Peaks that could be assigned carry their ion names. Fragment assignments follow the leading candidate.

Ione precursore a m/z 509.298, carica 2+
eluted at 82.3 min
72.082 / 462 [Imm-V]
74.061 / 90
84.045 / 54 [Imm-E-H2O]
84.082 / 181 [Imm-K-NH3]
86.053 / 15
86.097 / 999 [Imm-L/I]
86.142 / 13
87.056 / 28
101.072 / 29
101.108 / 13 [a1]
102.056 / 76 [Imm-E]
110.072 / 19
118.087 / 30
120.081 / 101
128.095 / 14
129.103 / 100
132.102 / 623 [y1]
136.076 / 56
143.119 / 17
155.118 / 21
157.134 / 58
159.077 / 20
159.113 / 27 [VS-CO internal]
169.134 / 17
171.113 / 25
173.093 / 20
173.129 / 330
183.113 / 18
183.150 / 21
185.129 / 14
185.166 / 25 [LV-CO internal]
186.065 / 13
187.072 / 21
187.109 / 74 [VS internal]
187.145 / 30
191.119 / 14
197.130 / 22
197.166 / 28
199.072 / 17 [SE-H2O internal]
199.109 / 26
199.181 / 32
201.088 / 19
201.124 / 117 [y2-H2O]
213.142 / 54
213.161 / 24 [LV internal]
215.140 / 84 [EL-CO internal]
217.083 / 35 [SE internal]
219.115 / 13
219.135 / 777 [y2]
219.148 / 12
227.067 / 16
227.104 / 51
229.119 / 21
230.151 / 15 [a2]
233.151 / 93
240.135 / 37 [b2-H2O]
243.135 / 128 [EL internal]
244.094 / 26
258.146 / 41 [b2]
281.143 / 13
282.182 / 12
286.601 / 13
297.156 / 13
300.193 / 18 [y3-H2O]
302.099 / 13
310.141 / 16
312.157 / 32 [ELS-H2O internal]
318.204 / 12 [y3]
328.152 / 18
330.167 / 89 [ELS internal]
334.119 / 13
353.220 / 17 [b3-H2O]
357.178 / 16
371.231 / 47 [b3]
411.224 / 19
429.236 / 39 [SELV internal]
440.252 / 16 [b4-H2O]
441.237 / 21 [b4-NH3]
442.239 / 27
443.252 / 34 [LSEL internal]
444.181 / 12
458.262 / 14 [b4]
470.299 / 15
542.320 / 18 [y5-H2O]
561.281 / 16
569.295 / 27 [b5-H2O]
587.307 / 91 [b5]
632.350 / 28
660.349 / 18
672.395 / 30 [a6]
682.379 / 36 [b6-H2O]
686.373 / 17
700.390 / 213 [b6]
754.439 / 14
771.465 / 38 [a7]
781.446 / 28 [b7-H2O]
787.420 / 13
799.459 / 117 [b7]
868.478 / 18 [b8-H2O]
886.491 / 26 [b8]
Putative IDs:
1) KELSELVSI [near certain]
Mods: none
Elemental formula: C45H80N10O16
Calculated mass: 1016.5754 Da
Share of listed intensity explained: 72%
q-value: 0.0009
Protein: Inactive phospholipase C-like protein 2 (PLCL2, Q9UPR0)
Neutral mass: 1016.581 Da
Order taken from the database: K1-E2

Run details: Sample from Homo sapiens. Sample conditions: strain: HAP1; material: cultured cells; extract: HLA class I immunopeptides (W6/32 immunoprecipitation). Take into account that no protease digestion was applied to these peptides. Fragmentation by HCD; spectra measured on Q Exactive HF.